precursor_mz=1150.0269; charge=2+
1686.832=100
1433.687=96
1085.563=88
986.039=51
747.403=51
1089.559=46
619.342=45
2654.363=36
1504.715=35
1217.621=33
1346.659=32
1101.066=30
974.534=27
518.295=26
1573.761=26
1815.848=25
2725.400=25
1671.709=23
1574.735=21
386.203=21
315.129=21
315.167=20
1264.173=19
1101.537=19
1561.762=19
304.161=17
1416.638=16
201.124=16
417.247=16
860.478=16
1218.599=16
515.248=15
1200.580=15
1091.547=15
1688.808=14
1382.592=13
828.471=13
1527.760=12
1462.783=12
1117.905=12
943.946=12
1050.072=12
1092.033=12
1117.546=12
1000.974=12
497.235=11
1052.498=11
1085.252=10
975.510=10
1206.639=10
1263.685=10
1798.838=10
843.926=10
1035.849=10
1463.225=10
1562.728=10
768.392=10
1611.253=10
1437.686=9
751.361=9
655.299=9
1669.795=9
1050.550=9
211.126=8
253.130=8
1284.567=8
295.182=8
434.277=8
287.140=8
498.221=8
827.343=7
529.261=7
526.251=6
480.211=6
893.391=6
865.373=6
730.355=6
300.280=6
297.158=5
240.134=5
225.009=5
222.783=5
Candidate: TVNAELS[Phospho]ASEQDNLQTTLER, probability 99%
Chemical formula: C90H152N27O41P
Monoisotopic mass: 2298.0377 Da
Precursor error: +0.7 ppm
Share of listed intensity explained: 50%
Backbone bonds with an ion: 17 of 19
Source protein: DNA repair protein complementing XP-C cells (XPC, Q01831)
Protein positions: 266-285
Precursor neutral mass: 2298.039 Da
Peptide ends: one end was not made by the enzyme
Order taken from the database: T1-V2, E19-R20
Matched peaks:
b2	201.12
y2-NH3	287.14
b3-H2O	297.16
y2	304.16
NAE internal	315.13
b3	315.17
b4	386.20
y3	417.25
b5-H2O	497.24
b5-NH3	498.22
b5	515.25
y4	518.30
y5	619.34
y6	747.40
b8-H3PO4	768.39
y15-H3PO4²⁺	843.93
y7	860.48
y8	974.53
y18-H3PO4²⁺	1000.97
y9	1089.56
y10-NH3	1200.58
y10	1217.62
y11	1346.66
y12	1433.69
y13	1504.72
y14-H3PO4	1573.76
y14	1671.71
y15-H3PO4	1686.83

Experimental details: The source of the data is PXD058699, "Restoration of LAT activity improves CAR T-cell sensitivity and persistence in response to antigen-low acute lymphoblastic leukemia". The sample was prepared from Homo sapiens. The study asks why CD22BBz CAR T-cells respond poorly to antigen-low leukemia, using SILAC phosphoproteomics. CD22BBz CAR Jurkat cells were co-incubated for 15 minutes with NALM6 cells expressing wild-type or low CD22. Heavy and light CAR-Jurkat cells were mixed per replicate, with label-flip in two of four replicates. Proteins were digested with trypsin. Analysis was carried out on Q Exactive HF-X. Fragment m/z values are singly charged equivalents where a charge could be assigned, and as recorded otherwise.